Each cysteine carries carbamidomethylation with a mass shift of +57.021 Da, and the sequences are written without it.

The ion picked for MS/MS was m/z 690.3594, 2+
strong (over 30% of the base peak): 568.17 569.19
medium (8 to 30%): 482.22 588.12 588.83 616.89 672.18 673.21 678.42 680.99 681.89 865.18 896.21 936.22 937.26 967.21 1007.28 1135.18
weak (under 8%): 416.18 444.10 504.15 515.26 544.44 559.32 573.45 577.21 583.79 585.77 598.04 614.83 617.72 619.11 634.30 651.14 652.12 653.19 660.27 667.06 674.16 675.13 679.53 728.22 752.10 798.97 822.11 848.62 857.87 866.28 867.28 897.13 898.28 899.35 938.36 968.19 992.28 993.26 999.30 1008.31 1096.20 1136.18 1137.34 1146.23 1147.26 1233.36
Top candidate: FGPAAAHFVTFSK
Match confidence: very high, 99%
Monoisotopic mass: 1378.7034 Da
Error: +0.6 ppm
Matched intensity: 31%
Cleavages seen: 10 of 12
Organism: Ceratopteris richardii
Matched peaks:
y4	482.22
y6 +FV	728.22
y7 +H	865.18
y8 +A	936.22
y9 +A	1007.28
y11^2+ +PA	588.12
y12^2+ +G	616.89
b5	444.10
b7 +AH	652.12
b9 +FV	898.28
b10 +T	999.30
b11 +F	1146.23
b12 +S	1233.36
p-18^2+	680.99
b7 isotope	653.19
y7 isotope	866.28
y8 isotope	937.26
y9 isotope	1008.31
b11 isotope	1147.26

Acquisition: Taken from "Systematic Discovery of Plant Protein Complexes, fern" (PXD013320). Biological source: Ceratopteris richardii. Recorded for this sample: run type: fraction series; material: frond extract; extract: native extract, size exclusion chromatography. Protease used: trypsin. Spectra from Orbitrap Fusion. Fragment masses are of low resolution, good to about 0.5 m/z.